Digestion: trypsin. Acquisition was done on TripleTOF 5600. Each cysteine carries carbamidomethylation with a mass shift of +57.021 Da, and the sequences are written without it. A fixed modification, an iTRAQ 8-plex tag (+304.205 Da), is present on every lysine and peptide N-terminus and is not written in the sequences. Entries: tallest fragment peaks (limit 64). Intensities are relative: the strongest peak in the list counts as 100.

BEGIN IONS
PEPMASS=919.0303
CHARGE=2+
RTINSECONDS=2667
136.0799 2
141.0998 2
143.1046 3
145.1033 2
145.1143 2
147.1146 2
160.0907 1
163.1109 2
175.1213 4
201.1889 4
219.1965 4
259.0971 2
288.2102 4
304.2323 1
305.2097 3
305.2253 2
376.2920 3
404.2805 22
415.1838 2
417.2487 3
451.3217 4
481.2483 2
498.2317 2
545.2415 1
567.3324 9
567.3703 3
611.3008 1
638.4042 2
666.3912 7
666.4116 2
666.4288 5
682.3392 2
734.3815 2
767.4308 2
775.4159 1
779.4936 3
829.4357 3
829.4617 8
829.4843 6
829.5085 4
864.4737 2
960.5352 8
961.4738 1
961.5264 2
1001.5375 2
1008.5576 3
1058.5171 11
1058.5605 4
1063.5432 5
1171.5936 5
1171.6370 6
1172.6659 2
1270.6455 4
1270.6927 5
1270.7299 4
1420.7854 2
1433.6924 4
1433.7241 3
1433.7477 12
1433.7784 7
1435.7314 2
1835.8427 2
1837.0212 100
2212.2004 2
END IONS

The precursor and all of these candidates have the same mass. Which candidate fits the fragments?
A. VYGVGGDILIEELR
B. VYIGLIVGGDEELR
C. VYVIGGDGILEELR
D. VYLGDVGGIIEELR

Answer C: VYVIGGDGILEELR.

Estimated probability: 99%
Fragment annotation:
* 175.1213 = y1
* 376.2920 = a1
* 404.2805 = b1
* 417.2487 = y3
* 666.4116 = b3
* 779.4936 = b4
* 829.4843 = y7
* 1001.5375 = y9
* 1008.5576 = b7
* 1058.5605 = y10
* 1171.6370 = y11
* 1270.6927 = y12
* 1420.7854 = b11
* 1433.7784 = y13